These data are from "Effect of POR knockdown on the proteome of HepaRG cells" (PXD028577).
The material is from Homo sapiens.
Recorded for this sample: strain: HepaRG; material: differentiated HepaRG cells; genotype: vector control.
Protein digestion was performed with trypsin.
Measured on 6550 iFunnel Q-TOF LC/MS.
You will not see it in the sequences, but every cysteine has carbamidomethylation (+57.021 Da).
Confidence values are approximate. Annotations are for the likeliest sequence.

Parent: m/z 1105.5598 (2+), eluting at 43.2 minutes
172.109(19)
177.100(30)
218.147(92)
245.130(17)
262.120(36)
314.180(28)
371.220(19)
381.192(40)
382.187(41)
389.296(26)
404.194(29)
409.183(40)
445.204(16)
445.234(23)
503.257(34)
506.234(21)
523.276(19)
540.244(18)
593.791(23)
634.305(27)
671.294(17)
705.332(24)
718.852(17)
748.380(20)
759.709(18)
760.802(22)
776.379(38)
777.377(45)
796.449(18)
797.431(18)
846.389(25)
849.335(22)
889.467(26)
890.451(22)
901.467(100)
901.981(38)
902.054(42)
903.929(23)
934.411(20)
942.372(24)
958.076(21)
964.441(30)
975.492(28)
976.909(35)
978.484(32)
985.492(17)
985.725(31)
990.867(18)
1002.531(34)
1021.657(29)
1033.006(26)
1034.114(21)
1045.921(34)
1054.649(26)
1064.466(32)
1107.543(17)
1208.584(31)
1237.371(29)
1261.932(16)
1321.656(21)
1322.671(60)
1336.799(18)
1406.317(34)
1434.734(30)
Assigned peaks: {"a2": 177.100, "y2": 218.147, "b3": 262.120, "y4-NH3": 371.220, "a4": 381.192, "b4": 409.183, "b5": 506.234, "b6": 634.305, "b7": 705.332, "b8": 776.379, "b9": 889.467, "y17²⁺": 901.467, "y9": 978.484, "b10-NH3": 985.492, "b10": 1002.531, "y10": 1107.543, "y11": 1208.584, "y12": 1321.656, "y13": 1434.734}
Putative peptide: GFGFPQAALITESCITEVAAK
Certainty: 99%
Formula: C99H156N24O31S; Backbone bonds with an ion: 11 of 20; Organism: Homo sapiens; Observed mass: 2209.105 Da